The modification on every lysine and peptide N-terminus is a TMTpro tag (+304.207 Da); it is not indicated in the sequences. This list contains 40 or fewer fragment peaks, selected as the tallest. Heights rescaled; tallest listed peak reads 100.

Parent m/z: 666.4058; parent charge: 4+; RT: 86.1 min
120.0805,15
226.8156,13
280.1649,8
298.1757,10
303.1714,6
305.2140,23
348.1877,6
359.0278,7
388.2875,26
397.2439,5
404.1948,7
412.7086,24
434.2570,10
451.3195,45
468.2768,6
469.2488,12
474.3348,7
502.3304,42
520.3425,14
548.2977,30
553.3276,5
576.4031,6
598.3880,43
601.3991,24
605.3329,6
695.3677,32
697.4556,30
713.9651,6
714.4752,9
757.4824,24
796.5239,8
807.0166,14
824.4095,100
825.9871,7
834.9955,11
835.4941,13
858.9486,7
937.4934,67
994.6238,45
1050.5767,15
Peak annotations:
451.3195,y1
598.3880,y2
697.4556,y3
796.5239,y4
994.6238,y6
713.9651,y7++
757.4824,y8++
807.0166,y9++
434.2570,b1
548.2977,b2
695.3677,b3
824.4095,b4
937.4934,b5
1050.5767,b6
834.9955,b9++
825.9871,b9-H2O++
280.1649,int(PTV-H2O)
298.1757,int(PTV)
397.2439,int(PTVV)
502.3304,int(SK-H2O)
520.3425,int(SK)
120.0805,imm(F)
305.2140,whole tag
835.4941,b9++ iso1
Best hit: ENFELLVSKPTVVFK
Certainty: 99%
Next best: none close
Error: +0.5 ppm; Intensity explained: 78%; Order not fixed by the main ion series: P10-T11

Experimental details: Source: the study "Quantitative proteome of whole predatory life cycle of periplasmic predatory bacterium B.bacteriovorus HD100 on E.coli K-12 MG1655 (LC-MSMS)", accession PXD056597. The specimen is from Bdellovibrio bacteriovorus HD100. The sample: strain: HD100 and K-12 MG1655; material: cell pellet; genotype: wild type; medium: Ca/HEPES buffer. Digestion: trypsin. Spectra from Orbitrap Fusion Lumos.